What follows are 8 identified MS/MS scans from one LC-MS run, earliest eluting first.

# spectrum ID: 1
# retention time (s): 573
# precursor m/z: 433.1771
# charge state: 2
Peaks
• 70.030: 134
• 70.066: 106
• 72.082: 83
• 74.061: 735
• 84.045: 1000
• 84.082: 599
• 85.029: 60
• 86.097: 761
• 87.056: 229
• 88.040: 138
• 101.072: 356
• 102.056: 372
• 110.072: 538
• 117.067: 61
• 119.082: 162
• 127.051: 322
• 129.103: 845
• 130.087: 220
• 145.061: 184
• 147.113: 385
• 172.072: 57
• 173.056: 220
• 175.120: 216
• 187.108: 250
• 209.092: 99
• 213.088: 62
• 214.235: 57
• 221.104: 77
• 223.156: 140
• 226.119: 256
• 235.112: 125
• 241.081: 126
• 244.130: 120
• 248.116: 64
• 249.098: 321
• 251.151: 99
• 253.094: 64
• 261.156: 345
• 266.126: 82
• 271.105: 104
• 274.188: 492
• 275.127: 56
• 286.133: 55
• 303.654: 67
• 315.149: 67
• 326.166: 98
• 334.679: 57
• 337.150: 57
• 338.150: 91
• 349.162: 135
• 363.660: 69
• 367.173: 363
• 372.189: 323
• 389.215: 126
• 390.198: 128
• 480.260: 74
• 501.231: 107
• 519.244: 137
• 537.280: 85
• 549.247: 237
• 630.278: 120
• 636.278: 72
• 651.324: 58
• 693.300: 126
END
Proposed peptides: {"GDGSC[+57.0215]DVR": "99%"}
Formula: C31H52N12O15S; Measured neutral mass: 864.340 Da
Ions assigned:
72.082 Imm-V
88.040 Imm-D
145.061 a2
173.056 b2
175.120 y1
274.188 y2
275.127 y4^2+
338.150 y6-18^2+
372.189 y3-17
389.215 y3
549.247 y4
636.278 y5
693.300 y6

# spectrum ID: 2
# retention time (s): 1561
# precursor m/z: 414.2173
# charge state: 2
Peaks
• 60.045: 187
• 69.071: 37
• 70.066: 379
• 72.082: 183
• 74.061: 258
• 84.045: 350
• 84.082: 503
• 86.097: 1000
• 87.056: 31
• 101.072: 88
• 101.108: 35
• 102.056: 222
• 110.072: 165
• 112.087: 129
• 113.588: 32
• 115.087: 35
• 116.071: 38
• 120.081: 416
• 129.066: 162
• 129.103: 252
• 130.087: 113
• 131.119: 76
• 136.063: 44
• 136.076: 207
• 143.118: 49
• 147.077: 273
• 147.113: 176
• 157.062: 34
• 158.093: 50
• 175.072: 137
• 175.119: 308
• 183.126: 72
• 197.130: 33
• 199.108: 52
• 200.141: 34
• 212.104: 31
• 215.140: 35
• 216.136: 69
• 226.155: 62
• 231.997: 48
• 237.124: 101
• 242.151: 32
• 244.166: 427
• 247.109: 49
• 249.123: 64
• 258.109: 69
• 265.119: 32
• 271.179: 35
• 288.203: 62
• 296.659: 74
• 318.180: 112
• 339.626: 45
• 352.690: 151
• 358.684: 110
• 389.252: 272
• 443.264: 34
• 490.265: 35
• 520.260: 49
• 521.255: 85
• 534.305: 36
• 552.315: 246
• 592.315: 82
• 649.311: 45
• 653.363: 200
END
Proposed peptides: {"SSTYTLR": "98%"}
Formula: C35H58N10O13; Measured neutral mass: 826.420 Da
Ions assigned:
60.045 a1
74.061 Imm-T
86.097 Imm-L/I
112.087 Imm-R-17
136.076 Imm-Y
147.077 a2
157.062 b2-18
158.093 y1-17
175.072 b2
175.119 y1
258.109 b3-18
271.179 y2-17
288.203 y2
318.180 y5-18^2+
389.252 y3
534.305 y4-18
552.315 y4
653.363 y5

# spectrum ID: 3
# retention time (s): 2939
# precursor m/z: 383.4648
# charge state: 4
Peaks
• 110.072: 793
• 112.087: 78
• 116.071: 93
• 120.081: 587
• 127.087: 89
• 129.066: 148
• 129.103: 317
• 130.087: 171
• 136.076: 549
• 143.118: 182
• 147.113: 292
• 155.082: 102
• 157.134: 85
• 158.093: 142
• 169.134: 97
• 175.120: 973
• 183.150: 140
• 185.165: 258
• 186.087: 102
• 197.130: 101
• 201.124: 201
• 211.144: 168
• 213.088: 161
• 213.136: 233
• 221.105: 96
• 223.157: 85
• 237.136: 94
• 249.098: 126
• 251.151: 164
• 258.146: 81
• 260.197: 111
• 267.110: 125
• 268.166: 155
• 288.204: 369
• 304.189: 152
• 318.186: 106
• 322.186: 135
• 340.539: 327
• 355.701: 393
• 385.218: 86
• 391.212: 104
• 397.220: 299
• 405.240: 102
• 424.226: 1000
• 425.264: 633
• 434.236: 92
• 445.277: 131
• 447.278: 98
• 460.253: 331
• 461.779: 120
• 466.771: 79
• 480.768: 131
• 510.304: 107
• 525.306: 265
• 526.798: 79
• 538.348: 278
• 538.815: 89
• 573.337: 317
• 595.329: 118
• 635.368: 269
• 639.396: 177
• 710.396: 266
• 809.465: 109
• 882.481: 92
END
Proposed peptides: {"LVEHGLNETIHIR": "99%"}
Formula: C67H111N21O20; Taxon: Homo sapiens; Measured neutral mass: 1529.830 Da
Ions assigned:
110.072 Imm-H
112.087 Imm-R-17
158.093 y1-17
175.120 y1
185.165 a2
213.136 y3^2+
288.204 y2
397.220 y10^3+
425.264 y3
526.798 y9^2+
538.348 y4
595.329 y10^2+
639.396 y5
882.481 y7

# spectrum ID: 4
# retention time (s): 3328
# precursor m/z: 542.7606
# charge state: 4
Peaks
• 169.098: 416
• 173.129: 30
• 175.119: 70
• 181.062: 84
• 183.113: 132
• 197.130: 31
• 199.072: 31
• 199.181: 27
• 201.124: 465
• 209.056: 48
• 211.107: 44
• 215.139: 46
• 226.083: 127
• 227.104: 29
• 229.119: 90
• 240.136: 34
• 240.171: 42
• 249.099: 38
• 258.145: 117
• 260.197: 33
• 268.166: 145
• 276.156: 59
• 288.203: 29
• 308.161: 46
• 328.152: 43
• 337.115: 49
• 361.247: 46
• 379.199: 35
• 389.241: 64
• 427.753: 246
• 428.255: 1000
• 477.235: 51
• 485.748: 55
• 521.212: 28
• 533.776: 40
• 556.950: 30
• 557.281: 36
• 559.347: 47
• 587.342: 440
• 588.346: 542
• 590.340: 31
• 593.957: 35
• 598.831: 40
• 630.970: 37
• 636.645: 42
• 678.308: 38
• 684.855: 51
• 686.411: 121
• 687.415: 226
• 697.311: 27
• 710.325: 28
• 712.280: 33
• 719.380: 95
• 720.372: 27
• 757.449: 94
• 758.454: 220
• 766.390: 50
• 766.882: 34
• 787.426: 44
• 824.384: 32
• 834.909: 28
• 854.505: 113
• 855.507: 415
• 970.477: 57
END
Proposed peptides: {"ENQQHYGDLLNHC[+57.0215]AVLEK": "90%"}
Formula: C92H142N28O31S; Taxon: Homo sapiens; Measured neutral mass: 2167.013 Da
Ions assigned:
226.083 b2-18
258.145 y2-18
276.156 y2
389.241 y3
477.235 y8-17^2+
485.748 y8^2+
533.776 y9-17^2+
556.950 y14^3+
557.281 y14^3+ 13C
559.347 y5
598.831 y10^2+
684.855 y12^2+
719.380 y6
766.390 y13^2+
834.909 y14^2+
970.477 y8
Looks chimeric with: EVPAVPETLK, charge 2, m/z 541.81; its peaks: b2 229.119, y2 260.197, y3 361.247, y5 587.342, y6 686.411, y7 757.449, y8 854.505

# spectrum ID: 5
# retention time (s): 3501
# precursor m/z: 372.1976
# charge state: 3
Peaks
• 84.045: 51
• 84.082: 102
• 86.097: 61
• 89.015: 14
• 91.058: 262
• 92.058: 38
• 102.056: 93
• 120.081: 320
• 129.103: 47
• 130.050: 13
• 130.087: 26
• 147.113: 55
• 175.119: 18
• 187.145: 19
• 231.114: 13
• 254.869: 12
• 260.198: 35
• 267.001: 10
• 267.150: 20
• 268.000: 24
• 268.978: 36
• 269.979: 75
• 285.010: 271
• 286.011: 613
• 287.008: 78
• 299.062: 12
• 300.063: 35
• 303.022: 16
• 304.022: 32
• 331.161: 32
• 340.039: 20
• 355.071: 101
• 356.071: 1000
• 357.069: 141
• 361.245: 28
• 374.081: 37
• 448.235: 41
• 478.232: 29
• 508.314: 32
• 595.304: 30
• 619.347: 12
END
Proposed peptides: {"KSDFEFTLK": "99%"}
Formula: C52H79N11O16; Measured neutral mass: 1113.571 Da
Ions assigned:
84.045 Imm-E-18
84.082 Imm-K-17
86.097 Imm-L/I
102.056 Imm-E
120.081 Imm-F
129.103 y1-18
130.087 y1-17
147.113 y1
260.198 y2
331.161 b3
361.245 y3
478.232 b4
508.314 y4
619.347 y5-18

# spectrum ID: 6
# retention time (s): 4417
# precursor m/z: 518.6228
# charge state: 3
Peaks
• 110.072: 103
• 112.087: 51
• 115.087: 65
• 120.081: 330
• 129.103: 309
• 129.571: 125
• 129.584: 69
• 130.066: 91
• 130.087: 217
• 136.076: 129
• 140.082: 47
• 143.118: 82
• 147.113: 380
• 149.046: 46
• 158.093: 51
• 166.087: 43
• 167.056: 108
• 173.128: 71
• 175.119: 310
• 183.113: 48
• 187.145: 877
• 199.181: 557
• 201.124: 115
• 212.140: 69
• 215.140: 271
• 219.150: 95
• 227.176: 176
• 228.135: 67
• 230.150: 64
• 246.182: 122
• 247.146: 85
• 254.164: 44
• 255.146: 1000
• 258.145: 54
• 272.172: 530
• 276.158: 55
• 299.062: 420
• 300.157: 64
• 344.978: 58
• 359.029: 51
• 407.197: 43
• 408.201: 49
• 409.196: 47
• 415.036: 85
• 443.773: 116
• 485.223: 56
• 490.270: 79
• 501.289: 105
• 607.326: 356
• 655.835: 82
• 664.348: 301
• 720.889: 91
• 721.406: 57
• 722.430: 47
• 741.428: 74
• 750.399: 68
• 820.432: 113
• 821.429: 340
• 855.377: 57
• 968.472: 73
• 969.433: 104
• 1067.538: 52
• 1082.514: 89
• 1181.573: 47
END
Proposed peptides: {"LLNPDDLREEIVK": "99%"}
Formula: C68H116N18O23; Taxon: Homo sapiens; Measured neutral mass: 1552.847 Da
Ions assigned:
112.087 Imm-R-17
129.103 y1-18
130.087 y1-17
147.113 y1
199.181 a2
227.176 b2
246.182 y2
443.773 y7^2+
501.289 y8^2+
607.326 y10^2+
655.835 y11-17^2+
664.348 y11^2+
720.889 y12^2+

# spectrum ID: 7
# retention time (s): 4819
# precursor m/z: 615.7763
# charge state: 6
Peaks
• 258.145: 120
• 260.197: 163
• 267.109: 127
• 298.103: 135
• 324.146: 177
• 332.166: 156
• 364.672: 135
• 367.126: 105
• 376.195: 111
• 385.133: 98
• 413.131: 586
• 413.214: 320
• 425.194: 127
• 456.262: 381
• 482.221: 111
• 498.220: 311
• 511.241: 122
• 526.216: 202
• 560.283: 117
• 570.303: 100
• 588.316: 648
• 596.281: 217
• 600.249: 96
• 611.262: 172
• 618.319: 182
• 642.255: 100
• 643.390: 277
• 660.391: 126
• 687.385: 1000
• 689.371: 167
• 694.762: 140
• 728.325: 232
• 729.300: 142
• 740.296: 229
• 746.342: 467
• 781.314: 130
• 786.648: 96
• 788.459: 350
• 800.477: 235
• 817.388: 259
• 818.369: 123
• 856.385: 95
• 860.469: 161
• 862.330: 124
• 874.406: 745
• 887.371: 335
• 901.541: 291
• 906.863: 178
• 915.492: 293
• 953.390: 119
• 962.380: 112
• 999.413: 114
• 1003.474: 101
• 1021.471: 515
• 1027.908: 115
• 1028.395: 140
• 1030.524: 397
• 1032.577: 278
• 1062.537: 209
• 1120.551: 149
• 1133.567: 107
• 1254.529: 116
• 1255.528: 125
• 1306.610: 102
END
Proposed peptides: {"VLTAMNQTWHPEHFFC[+57.0215]SHC[+57.0215]GEVFGAEGFHEK": "90%"}
Formula: C165H229N45O47S3; Taxon: Homo sapiens; Measured neutral mass: 3688.614 Da
Ions assigned:
258.145 y2-18
364.672 y6-18^2+
413.214 y3
425.194 int TWH
511.241 y9^2+
560.283 y4
728.325 y6-18
746.342 y6
817.388 y7
856.385 y8-18
874.406 y8
999.413 y17^2+
1003.474 y9-18
1021.471 y9
1120.551 y10
1254.529 y21^2+
1306.610 y12
Looks chimeric with: M[+15.9949]NQVEDEVFEEFC[+57.0215]R, charge 3, m/z 616.59; its peaks: y3 482.221, y4 611.262, b7 862.330, y6 887.371

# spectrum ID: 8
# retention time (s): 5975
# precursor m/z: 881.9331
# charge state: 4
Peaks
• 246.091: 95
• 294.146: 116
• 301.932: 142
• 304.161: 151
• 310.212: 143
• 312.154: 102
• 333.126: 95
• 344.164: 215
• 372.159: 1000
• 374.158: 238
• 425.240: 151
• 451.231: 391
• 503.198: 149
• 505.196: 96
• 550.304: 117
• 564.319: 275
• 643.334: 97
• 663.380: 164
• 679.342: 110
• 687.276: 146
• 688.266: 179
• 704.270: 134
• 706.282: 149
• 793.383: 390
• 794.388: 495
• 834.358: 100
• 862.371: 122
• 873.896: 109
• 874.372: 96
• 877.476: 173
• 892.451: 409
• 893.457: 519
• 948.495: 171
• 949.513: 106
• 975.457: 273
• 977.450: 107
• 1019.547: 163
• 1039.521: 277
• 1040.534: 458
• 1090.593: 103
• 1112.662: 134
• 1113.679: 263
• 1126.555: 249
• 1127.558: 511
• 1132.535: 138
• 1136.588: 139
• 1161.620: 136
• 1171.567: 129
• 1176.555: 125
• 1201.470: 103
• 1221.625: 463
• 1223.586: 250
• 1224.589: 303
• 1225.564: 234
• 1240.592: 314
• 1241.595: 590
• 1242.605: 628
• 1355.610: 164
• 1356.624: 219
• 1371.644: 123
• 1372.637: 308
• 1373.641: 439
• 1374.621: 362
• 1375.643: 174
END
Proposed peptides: {"FPDM[+15.9949]AANVIPVLMEFLSDNNEAAAADVLEFVR": "90%"}
Formula: C157H242N38O50S2; Taxon: Homo sapiens; Measured neutral mass: 3523.703 Da
Ions assigned:
550.304 y4
663.380 y5
862.371 b8
877.476 y7
975.457 b9
1019.547 y9
1090.593 y10
1161.620 y11
1171.567 b11

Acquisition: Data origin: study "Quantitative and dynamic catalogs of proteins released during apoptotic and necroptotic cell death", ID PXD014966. The biological material was derived from Homo sapiens. Sample conditions: time: 7 h; method: label-free. Proteins were cut into peptides with trypsin. Peptides were fragmented with HCD.